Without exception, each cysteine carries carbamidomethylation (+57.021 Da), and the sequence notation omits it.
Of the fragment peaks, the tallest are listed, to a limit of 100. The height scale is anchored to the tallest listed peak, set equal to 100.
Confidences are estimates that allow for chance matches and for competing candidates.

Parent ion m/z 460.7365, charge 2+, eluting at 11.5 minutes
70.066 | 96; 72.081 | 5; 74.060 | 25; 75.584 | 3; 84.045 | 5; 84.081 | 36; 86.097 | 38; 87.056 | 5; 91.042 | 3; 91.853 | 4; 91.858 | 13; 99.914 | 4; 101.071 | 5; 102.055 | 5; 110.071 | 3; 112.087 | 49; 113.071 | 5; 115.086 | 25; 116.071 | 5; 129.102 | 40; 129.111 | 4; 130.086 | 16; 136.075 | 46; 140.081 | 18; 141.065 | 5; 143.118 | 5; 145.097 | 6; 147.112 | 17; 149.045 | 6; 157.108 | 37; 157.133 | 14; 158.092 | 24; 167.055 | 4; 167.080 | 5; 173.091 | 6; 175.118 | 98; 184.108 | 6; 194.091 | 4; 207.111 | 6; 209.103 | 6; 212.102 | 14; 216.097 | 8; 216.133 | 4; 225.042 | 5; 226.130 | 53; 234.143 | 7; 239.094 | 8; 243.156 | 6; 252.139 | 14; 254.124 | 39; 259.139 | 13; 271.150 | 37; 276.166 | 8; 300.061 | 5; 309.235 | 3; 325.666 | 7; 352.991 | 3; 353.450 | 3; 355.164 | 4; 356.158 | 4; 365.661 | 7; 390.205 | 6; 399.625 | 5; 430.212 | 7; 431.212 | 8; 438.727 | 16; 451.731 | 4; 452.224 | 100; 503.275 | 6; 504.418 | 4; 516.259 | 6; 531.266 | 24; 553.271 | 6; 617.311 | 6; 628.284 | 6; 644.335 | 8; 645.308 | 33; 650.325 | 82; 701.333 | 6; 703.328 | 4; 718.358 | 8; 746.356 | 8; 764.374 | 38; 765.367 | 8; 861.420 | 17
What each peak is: 175.118 is y1, 276.166 is y2, 390.205 is y3, 553.271 is y4, 650.325 is y5, 325.666 is y5^2, 271.150 is b2, 531.266 is b4, 645.308 is b5, 746.356 is b6, 157.108 is y1-H2O, 158.092 is y1-NH3, 259.139 is y2-NH3, 254.124 is b2-NH3, 628.284 is b5-NH3, 243.156 is a2, 617.311 is a5, 718.358 is a6, 451.731 is precursor-H2O^2, 452.224 is precursor-NH3^2, 184.108 is NP-CO internal, 212.102 is NP internal, 216.097 is NT internal, 70.066 is immonium P, 74.060 is immonium T, 87.056 is immonium N, 112.087 is immonium R-NH3, 136.075 is immonium Y
First choice: RNPYNTR 0.99
Error: -4.3 ppm | Bonds covered: 5 of 6 | Neutral mass: 919.458 Da | Residues the ladder does not order: R1-N2

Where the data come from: The origin of the sample is Saccharomyces cerevisiae. The sample: strain: S288c (ATCC 204508); material: tryptic digest of whole cells with spiked-in protein digests; spike-in mixture: sample 1. The proteins were cleaved with trypsin. Acquired on Q Exactive with HCD.